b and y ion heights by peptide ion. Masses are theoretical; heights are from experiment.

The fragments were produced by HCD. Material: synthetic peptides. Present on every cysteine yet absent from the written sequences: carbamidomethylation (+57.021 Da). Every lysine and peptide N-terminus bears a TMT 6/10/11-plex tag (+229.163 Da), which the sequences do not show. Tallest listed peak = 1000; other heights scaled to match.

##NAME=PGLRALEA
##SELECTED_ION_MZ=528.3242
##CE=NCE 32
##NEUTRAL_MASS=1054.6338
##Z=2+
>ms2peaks
219.098 / 80 [y2+]
327.223 / 320 [b1+]
332.182 / 20 [y3+]
362.737 / 120 [b5++]
384.244 / 60 [b2+]
419.279 / 190 [b6++]
483.800 / 1000 [b7++]
497.328 / 120 [b3+]
559.320 / 30 [y5+]
653.430 / 10 [b4+]
672.404 / 20 [y6+]
729.425 / 60 [y7+]
837.551 / 10 [b6+]

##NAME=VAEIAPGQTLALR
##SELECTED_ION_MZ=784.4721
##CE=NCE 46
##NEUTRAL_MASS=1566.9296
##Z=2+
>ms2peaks
175.119 / 420 [y1+]
288.203 / 60 [y2+]
329.239 / 430 [b1+]
359.240 / 80 [y3+]
400.276 / 370 [b2+]
472.324 / 100 [y4+]
529.318 / 1000 [b3+]
573.372 / 50 [y5+]
642.402 / 460 [b4+]
701.430 / 20 [y6+]
713.440 / 530 [b5+]
758.452 / 30 [y7+]
810.492 / 10 [b6+]
855.505 / 170 [y8+]
867.514 / 50 [b7+]
926.542 / 90 [y9+]
995.572 / 40 [b8+]
1039.626 / 100 [y10+]
1168.668 / 40 [y11+]
1239.706 / 100 [y12+]
1393.825 / 20 [b12+]

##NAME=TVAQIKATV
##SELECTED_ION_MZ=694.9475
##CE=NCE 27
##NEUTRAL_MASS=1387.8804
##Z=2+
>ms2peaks
331.218 / 360 [b1+]
430.286 / 310 [b2+]
501.323 / 190 [b3+]
550.366 / 550 [b6++]
585.884 / 670 [b7++]
629.382 / 210 [b4+]
636.408 / 1000 [b8++]
647.429 / 230 [y4+]
742.466 / 160 [b5+]
760.513 / 150 [y5+]
888.572 / 130 [y6+]
959.609 / 250 [y7+]
1058.677 / 180 [y8+]

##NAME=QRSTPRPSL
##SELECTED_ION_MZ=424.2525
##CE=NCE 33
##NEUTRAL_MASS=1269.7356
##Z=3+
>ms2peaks
132.102 / 203 [y1+]
219.134 / 94 [y2+]
257.669 / 484 [b2++]
285.174 / 94 [y5++]
301.185 / 94 [b3++]
316.187 / 328 [y3+]
351.708 / 453 [b4++]
358.229 / 203 [b1+]
400.235 / 62 [b5++]
457.264 / 375 [y8++]
478.285 / 156 [b6++]
569.341 / 1000 [y5+]
670.388 / 141 [y6+]
757.420 / 266 [y7+]

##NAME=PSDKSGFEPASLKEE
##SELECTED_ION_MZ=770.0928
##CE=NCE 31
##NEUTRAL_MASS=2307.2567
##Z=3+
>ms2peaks
414.255 / 20 [b2+]
443.774 / 50 [b4++]
487.290 / 80 [b5++]
501.787 / 140 [y7++]
515.800 / 80 [b6++]
529.282 / 330 [b3+]
566.308 / 10 [y8++]
589.335 / 180 [b7++]
634.361 / 110 [y3+]
653.856 / 1000 [b8++]
702.382 / 70 [b9++]
737.901 / 140 [b10++]
747.445 / 60 [y4+]
781.417 / 70 [b11++]
834.477 / 90 [y5+]
837.959 / 30 [b12++]
890.498 / 220 [y12++]
905.514 / 30 [y6+]
948.012 / 20 [y13++]
991.528 / 10 [y14++]
1002.567 / 320 [y7+]
1131.609 / 30 [y8+]
1278.678 / 10 [y9+]
1306.704 / 30 [b8+]

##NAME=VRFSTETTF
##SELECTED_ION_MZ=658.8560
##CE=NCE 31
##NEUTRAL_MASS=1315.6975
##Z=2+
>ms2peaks
166.086 / 290 [y1+]
267.134 / 420 [y2+]
329.239 / 40 [b1+]
360.224 / 50 [b4++]
368.182 / 30 [y3+]
410.748 / 50 [b5++]
475.269 / 650 [b6++]
485.340 / 50 [b2+]
525.793 / 610 [b7++]
576.317 / 1000 [b8++]
719.440 / 20 [b4+]
820.488 / 40 [b5+]
949.530 / 250 [b6+]
988.473 / 50 [y8+]
1050.578 / 210 [b7+]
1151.626 / 80 [b8+]

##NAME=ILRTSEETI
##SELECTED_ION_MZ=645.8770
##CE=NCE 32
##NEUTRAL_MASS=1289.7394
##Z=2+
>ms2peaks
132.102 / 150 [y1+]
233.150 / 450 [y2+]
343.254 / 250 [b1+]
357.247 / 70 [b4++]
400.763 / 60 [b5++]
456.338 / 120 [b2+]
465.285 / 410 [b6++]
529.806 / 1000 [b7++]
580.330 / 690 [b8++]
835.416 / 70 [y7+]
929.562 / 60 [b6+]
948.500 / 210 [y8+]
1058.604 / 140 [b7+]
1159.652 / 50 [b8+]

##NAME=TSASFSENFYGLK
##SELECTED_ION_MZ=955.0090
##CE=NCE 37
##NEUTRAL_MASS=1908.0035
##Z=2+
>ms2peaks
331.218 / 410 [b1+]
376.276 / 1000 [y1+]
418.250 / 440 [b2+]
489.287 / 430 [b3+]
489.360 / 270 [y2+]
546.381 / 830 [y3+]
576.319 / 530 [b4+]
709.445 / 500 [y4+]
723.387 / 290 [b5+]
810.419 / 230 [b6+]
856.513 / 250 [y5+]
939.462 / 310 [b7+]
970.556 / 230 [y6+]
1053.505 / 440 [b8+]
1099.599 / 100 [y7+]
1186.631 / 160 [y8+]
1200.573 / 250 [b9+]
1333.699 / 80 [y9+]
1363.637 / 110 [b10+]
1420.658 / 190 [b11+]
1491.768 / 40 [y11+]
1533.742 / 60 [b12+]
1578.800 / 60 [y12+]

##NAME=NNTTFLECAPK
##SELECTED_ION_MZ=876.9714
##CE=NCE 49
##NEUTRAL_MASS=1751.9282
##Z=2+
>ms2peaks
344.213 / 970 [b1+]
376.276 / 540 [y1+]
458.256 / 710 [b2+]
473.328 / 1000 [y2+]
544.366 / 70 [y3+]
559.304 / 490 [b3+]
660.351 / 440 [b4+]
704.396 / 50 [y4+]
807.420 / 230 [b5+]
833.439 / 20 [y5+]
920.504 / 70 [b6+]
1049.547 / 40 [b7+]

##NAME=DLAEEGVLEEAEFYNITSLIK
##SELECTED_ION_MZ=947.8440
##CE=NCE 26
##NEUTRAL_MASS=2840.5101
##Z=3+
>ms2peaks
376.276 / 1000 [y1+]
458.281 / 20 [b2+]
489.360 / 910 [y2+]
602.444 / 230 [y3+]
689.476 / 370 [y4+]
728.916 / 10 [y10++]
787.404 / 90 [b5+]
790.524 / 780 [y5+]
844.425 / 70 [b6+]
903.608 / 170 [y6+]
943.493 / 490 [b7+]
1017.651 / 260 [y7+]
1056.578 / 300 [b8+]
1180.714 / 200 [y8+]
1185.620 / 230 [b9+]
1314.663 / 150 [b10+]
1327.782 / 90 [y9+]
1385.700 / 140 [b11+]
1456.825 / 40 [y10+]
1514.742 / 220 [b12+]
1527.862 / 20 [y11+]
1661.811 / 110 [b13+]
1824.874 / 30 [b14+]

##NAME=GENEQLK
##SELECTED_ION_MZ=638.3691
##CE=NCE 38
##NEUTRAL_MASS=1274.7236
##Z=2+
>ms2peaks
287.192 / 190 [b1+]
376.276 / 1000 [y1+]
416.234 / 420 [b2+]
489.360 / 360 [y2+]
530.277 / 170 [b3+]
617.418 / 290 [y3+]
659.320 / 440 [b4+]
746.461 / 150 [y4+]
787.378 / 670 [b5+]
860.504 / 230 [y5+]
900.462 / 380 [b6+]
989.547 / 110 [y6+]

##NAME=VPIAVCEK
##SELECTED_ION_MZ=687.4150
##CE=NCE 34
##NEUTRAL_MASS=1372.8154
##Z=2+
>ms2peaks
329.239 / 1000 [b1+]
376.276 / 140 [y1+]
426.291 / 30 [b2+]
505.318 / 70 [y2+]
523.299 / 110 [y7++]
539.375 / 60 [b3+]
610.413 / 70 [b4+]
665.349 / 230 [y3+]
709.481 / 50 [b5+]
764.417 / 130 [y4+]
835.455 / 170 [y5+]
869.512 / 10 [b6+]
948.539 / 30 [y6+]
998.554 / 10 [b7+]
1045.591 / 720 [y7+]

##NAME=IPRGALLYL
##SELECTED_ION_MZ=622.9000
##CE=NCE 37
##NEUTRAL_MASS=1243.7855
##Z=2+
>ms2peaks
132.102 / 120 [y1+]
295.165 / 680 [y2+]
327.218 / 40 [b4++]
343.254 / 640 [b1+]
362.737 / 100 [b5++]
408.249 / 20 [y3+]
419.279 / 420 [b6++]
475.821 / 1000 [b7++]
557.353 / 800 [b8++]
596.408 / 40 [b3+]
724.467 / 40 [b5+]
837.551 / 200 [b6+]
902.546 / 680 [y8+]
950.635 / 360 [b7+]
1113.698 / 40 [b8+]